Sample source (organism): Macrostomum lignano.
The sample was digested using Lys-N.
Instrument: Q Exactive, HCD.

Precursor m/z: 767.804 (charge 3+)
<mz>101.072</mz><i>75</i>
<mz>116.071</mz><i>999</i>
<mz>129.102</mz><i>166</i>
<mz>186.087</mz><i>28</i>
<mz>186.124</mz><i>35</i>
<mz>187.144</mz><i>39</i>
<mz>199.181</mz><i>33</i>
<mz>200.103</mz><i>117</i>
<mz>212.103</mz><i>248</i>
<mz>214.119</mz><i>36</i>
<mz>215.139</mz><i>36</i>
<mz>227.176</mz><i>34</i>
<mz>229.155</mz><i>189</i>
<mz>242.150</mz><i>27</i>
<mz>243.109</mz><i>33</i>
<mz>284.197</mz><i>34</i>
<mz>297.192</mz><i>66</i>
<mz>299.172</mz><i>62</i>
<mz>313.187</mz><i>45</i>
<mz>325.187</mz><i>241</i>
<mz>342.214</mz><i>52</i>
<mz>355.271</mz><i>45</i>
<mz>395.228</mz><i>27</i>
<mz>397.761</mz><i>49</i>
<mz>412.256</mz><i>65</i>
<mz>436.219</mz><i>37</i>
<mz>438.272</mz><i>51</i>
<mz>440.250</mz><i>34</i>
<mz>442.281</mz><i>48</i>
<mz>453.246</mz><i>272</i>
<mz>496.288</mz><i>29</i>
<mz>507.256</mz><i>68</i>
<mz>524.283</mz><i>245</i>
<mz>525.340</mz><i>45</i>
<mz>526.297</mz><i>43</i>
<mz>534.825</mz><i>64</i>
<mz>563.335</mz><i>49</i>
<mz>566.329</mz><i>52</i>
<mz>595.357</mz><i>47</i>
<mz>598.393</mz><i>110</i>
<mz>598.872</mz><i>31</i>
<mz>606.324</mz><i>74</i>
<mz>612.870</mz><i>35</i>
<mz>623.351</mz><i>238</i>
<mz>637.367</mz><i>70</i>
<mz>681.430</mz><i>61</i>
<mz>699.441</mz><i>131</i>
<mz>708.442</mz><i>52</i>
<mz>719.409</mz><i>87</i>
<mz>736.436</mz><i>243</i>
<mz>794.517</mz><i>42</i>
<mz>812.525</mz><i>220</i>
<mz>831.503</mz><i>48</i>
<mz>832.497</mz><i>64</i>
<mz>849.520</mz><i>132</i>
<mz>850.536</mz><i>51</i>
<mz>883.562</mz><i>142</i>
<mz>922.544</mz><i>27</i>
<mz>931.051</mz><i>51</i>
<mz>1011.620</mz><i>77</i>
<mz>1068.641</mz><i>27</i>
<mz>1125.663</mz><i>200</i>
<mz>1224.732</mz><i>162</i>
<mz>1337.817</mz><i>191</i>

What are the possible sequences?
1) KLLSGVTIAQGGVLPNIQAVLLP: confident, 99%

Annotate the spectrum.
[(116.071, "y1"), (229.155, "y2"), (355.271, "b3"), (598.393, "b6"), (699.441, "b7"), (812.525, "b8"), (883.562, "b9"), (442.281, "b9(2+)"), (1011.620, "b10"), (1068.641, "b11"), (534.825, "b11(2+)"), (1125.663, "b12"), (563.335, "b12(2+)"), (1224.732, "b13"), (612.870, "b13(2+)"), (1337.817, "b14"), (831.503, "b17(2+)"), (931.051, "b19(2+)"), (681.430, "b7-H2O"), (794.517, "b8-H2O"), (397.761, "b8-H2O(2+)"), (922.544, "b19-NH3(2+)"), (186.087, "internal-QG"), (187.144, "internal-TI-CO"), (199.181, "internal-LL-CO"), (200.103, "internal-AQ"), (212.103, "internal-PN"), (214.119, "internal-GGV"), (215.139, "internal-TI"), (227.176, "internal-LL"), (242.150, "internal-IQ"), (243.109, "internal-QGG"), (284.197, "internal-AVL"), (299.172, "internal-QAV"), (313.187, "internal-IAQ"), (325.187, "internal-LPN"), (412.256, "internal-IQAV"), (438.272, "internal-LPNI"), (453.246, "internal-PNIQ"), (524.283, "internal-PNIQA"), (623.351, "internal-PNIQAV"), (101.072, "immonium Q")]

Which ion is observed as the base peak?
Ion: y1. m/z: 116.071. Corresponds to the last residue (P), charge 1+.

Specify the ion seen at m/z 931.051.
The peak at m/z 931.051 comes from b19(2+), that is, the first 19 residues (KLLSGVTIAQGGVLPNIQA), charge 2+.